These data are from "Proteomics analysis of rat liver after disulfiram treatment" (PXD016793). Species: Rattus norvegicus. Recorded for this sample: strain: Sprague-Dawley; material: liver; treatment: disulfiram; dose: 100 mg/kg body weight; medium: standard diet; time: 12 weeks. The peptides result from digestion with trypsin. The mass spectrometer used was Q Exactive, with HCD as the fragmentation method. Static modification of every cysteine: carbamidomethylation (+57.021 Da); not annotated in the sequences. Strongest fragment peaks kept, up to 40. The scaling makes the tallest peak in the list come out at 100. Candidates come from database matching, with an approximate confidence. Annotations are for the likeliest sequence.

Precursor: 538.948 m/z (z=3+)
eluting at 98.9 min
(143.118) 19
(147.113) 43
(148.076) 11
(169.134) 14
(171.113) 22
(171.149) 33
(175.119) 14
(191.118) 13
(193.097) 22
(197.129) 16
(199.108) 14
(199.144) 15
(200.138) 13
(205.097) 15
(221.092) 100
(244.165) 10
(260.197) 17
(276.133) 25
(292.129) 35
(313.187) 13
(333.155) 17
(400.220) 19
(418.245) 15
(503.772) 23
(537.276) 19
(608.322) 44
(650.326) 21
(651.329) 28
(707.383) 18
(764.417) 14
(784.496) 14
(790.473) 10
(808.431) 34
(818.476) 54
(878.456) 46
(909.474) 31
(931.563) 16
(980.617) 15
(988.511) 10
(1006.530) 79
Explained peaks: b2 = 221.092; y10 = 1006.530; y1 = 147.113; b3 = 292.129; y8 = 808.431; y9 = 909.474; int. GAF = 276.133; y10(2+) = 503.772; a2 = 193.097; int. GL = 171.113; int. GL-CO = 143.118; y4 = 400.220; y5 = 537.276; y7 = 707.383; int. GAFG = 333.155; int. FG = 205.097; int. PT = 199.108
Proposed peptide: YGAFGLPTTVAHVD(-h2o)GK
ID confidence: 85%
PTMs: dehydration on D14 | Chemical formula: C75H111N19O21 | Monoisotopic mass: 1613.8202 Da | Intensity explained: 54% | Cleavages seen: 9 of 15 | Source protein: Glutathione S-transferase kappa 1 (Gstk1, P24473) | Position in protein: 178-193 | Species: Rattus norvegicus | Residues the ladder does not order: Y1-G2, F4-L6, V10-A11, V13-G15